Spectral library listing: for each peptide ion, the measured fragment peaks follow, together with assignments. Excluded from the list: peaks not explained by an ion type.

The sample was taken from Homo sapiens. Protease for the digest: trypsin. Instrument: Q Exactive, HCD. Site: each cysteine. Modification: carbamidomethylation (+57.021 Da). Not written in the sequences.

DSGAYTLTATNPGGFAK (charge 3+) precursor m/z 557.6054
120.081: 90 imm(F) / 127.087: 12 int PG-CO / 129.102: 26 y1-H2O / 130.086: 9 y1-NH3 / 136.076: 45 imm(Y) /
145.097: 6 int TA-CO / 147.113: 15 y1 / 155.081: 15 int PG / 173.092: 8 int TA / 175.071: 33 a2 /
185.056: 15 b2-H2O / 187.144: 14 int TL-CO / 203.066: 19 b2 / 212.103: 10 int NP / 215.139: 7 int TL /
216.098: 12 int TN / 218.150: 8 y2 / 242.077: 27 b3-H2O / 247.108: 9 int YT-H2O / 260.088: 18 b3 /
265.118: 7 int YT / 288.660: 18 y6++ / 331.125: 16 b4 / 359.172: 8 int PGGF / 422.240: 8 y4 /
430.208: 11 int PGGFA / 479.261: 14 y5 / 576.313: 100 y6 / 577.227: 10 b6-H2O / 595.233: 7 b6 /
690.360: 20 y7 / 791.407: 26 y8 / 862.444: 20 y9 / 945.479: 9 y10-H2O / 963.490: 22 y10
Reliability: secure

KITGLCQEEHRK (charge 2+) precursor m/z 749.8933
101.107: 5 a1 / 110.071: 18 imm(H) / 129.102: 84 y1-H2O / 133.043: 28 imm(C(cam)) / 242.185: 12 b2 /
303.213: 12 y2 / 343.233: 10 b3 / 440.272: 31 y3 / 513.338: 10 b5 / 569.313: 14 y4 /
578.778: 11 y9++ / 620.792: 13 y10-NH3++ / 629.303: 96 y10++ / 676.839: 23 b11++ / 685.844: 92 y11++ /
740.885: 27 parent-H2O++ / 741.382: 51 parent-NH3++ / 986.444: 50 y7 / 1059.509: 14 b9 / 1099.527: 13 y8 /
1156.547: 43 y9 / 1257.598: 100 y10 / 1370.683: 23 y11
Reliability: secure

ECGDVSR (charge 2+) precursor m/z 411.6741
102.055: 9 a1 / 112.087: 3 imm(R-NH3) / 133.043: 5 imm(C(cam)) / 157.109: 2 y1-H2O / 158.092: 2 y1-NH3 /
175.119: 18 y1 / 245.124: 7 y2-NH3 / 262.151: 33 y2 / 272.070: 23 b2-H2O / 290.080: 2 b2 /
329.091: 6 b3-H2O / 338.147: 2 y6-H2O++ / 338.640: 2 y6-NH3++ / 343.207: 1 y3-H2O / 347.151: 5 y6++ /
361.219: 42 y3 / 444.118: 5 b4-H2O / 476.246: 17 y4 / 515.257: 2 y5-H2O / 533.267: 100 y5 /
693.295: 7 y6
Reliability: secure

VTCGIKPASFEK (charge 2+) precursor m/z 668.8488
102.055: 15 imm(E) / 120.081: 39 imm(F) / 129.102: 57 y1-H2O / 130.086: 23 y1-NH3 / 133.043: 28 imm(C(cam)) /
147.113: 46 y1 / 173.128: 38 a2 / 201.123: 21 b2 / 218.059: 11 int CG / 258.145: 26 y2-H2O /
262.085: 9 int TC / 276.155: 19 y2 / 319.106: 11 int TCG / 331.143: 12 int CGI / 343.142: 16 b3-H2O /
418.174: 19 b4 / 423.222: 10 y3 / 432.190: 11 int TCGI / 503.264: 13 a5 / 510.254: 13 y4 /
513.247: 8 b5-H2O / 531.255: 8 b5 / 568.791: 59 y10++ / 619.315: 69 y11++ / 659.842: 11 parent-H2O++ /
660.336: 53 parent-NH3++ / 678.344: 100 y6 / 788.425: 8 y7-H2O / 806.438: 55 y7 / 919.519: 10 y8 /
976.543: 55 y9 / 1061.538: 9 b10 / 1136.573: 41 y10 / 1190.583: 13 b11
Reliability: secure

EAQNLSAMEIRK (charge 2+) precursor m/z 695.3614
101.071: 19 imm(Q) / 102.055: 2 a1 / 129.102: 6 y1-H2O / 173.092: 8 a2 / 183.076: 10 b2-H2O /
200.103: 7 int AQ / 200.139: 3 int NL-CO / 201.087: 3 b2 / 228.134: 3 int NL / 243.109: 10 int QN /
303.214: 7 y2 / 311.135: 19 b3-H2O / 314.146: 2 int AQN / 329.145: 8 b3 / 356.192: 2 int QNL /
416.297: 14 y3 / 425.177: 12 b4-H2O / 426.161: 4 b4-NH3 / 443.188: 7 b4 / 528.276: 3 a5 /
531.292: 3 y9++ / 538.261: 10 b5-H2O / 539.243: 2 b5-NH3 / 545.340: 10 y4 / 556.271: 6 b5 /
586.316: 8 y10-H2O++ / 586.809: 13 y10-NH3++ / 595.320: 5 y10++ / 630.839: 4 y11++ / 676.380: 18 y5 /
686.355: 10 parent-H2O++ / 747.416: 30 y6 / 816.438: 3 y7-H2O / 817.425: 4 y7-NH3 / 834.448: 100 y7 /
929.523: 2 y8-H2O / 947.532: 28 y8 / 1044.549: 7 y9-NH3 / 1061.575: 39 y9 / 1172.608: 4 y10-NH3 /
1189.632: 6 y10
Reliability: secure